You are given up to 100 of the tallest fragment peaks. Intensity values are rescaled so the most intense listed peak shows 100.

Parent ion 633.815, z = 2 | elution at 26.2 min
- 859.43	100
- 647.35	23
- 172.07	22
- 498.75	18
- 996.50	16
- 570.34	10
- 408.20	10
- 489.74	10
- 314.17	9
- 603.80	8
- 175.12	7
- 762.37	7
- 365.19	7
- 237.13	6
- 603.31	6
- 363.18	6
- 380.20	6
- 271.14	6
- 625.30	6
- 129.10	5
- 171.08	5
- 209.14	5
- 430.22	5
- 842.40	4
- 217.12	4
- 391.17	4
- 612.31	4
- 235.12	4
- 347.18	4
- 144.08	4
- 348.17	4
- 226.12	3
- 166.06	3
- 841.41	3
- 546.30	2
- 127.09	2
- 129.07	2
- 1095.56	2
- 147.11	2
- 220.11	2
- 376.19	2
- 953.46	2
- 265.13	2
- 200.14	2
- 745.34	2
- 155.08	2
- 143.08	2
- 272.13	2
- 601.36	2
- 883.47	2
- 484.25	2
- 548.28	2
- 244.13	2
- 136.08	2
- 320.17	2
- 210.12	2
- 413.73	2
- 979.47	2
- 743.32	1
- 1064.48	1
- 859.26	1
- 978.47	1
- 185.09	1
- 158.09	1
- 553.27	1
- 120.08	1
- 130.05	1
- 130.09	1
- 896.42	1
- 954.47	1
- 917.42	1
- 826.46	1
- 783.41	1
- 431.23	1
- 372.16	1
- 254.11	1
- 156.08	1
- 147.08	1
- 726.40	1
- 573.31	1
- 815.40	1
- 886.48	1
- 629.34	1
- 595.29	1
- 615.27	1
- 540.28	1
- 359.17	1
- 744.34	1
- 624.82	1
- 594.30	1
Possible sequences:
  (+43.01)-QVHPDTGISNR, 85%
Mods: carbamylation on the N-terminus | Elemental formula: C51H83N19O19 | Intensity explained: 66% | Bonds covered: 9 of 10 | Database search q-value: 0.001 | Measured neutral mass: 1265.615 Da
Peak assignments: 859.43: y8, 647.35: y6, 172.07: b1, 498.75: y9++, 996.50: y9, 408.20: b3, 489.74: b9++, 175.12: y1, 762.37: y7, 237.13: internal VH, 380.20: a3, 271.14: b2, 625.30: precursor-NH3++, 209.14: internal VH-CO, 430.22: y8++, 842.40: y8-NH3, 391.17: b3-NH3, 235.12: internal HP, 144.08: a1, 841.41: y8-H2O, 546.30: y5, 1095.56: y10, 376.19: y3, 745.34: y7-NH3, 548.28: y10++, 979.47: y9-NH3, 978.47: b9, 158.09: y1-NH3, 254.11: b2-NH3, 629.34: y6-H2O, 359.17: y3-NH3, 624.82: precursor-H2O++

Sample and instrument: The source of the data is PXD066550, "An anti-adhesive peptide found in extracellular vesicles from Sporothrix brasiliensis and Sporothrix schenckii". The specimen is from Sporothrix sp. The proteins underwent trypsin digestion. Data were collected with HCD fragmentation on Orbitrap Exploris 480.